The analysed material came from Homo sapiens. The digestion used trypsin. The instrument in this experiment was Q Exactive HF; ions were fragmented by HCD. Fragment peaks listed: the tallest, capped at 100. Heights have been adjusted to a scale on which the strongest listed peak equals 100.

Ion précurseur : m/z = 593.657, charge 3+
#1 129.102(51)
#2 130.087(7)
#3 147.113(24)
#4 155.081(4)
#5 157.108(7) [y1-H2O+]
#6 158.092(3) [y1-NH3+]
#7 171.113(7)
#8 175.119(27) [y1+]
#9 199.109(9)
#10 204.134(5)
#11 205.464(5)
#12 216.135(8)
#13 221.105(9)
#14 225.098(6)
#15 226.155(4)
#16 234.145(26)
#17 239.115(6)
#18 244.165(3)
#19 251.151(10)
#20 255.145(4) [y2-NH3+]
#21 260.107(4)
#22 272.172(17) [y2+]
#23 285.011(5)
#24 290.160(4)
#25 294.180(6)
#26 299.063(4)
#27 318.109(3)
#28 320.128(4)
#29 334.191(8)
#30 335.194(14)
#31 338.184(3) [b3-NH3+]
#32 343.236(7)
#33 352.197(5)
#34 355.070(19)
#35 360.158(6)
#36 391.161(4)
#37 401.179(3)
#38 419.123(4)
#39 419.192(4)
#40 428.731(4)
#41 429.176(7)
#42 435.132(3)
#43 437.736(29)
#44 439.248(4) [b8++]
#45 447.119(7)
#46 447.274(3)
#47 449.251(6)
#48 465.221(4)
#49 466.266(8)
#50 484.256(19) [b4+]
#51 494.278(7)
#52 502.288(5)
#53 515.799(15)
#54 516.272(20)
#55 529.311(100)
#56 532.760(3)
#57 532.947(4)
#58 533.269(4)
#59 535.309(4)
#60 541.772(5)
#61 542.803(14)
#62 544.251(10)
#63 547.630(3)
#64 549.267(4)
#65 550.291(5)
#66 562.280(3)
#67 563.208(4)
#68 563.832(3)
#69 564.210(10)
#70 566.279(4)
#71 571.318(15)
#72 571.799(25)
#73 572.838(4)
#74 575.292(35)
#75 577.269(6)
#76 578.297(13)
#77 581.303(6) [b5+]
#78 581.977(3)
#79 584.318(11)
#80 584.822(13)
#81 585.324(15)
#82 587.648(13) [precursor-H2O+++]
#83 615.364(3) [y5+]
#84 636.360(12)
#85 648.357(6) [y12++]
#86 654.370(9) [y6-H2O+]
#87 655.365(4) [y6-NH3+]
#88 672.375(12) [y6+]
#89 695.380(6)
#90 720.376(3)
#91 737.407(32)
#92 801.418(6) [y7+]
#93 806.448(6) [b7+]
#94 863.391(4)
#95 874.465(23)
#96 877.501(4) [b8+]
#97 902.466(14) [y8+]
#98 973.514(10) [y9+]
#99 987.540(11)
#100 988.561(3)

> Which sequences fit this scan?
1. RPTEPPKATEGQSKPR - firm

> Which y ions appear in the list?
y1, y2, y5, y6, y7, y8, y9 and y12.

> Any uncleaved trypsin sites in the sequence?
1: after K7.

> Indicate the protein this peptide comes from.
Protein FAM193A (FAM193A, P78312), residues 1062 to 1077.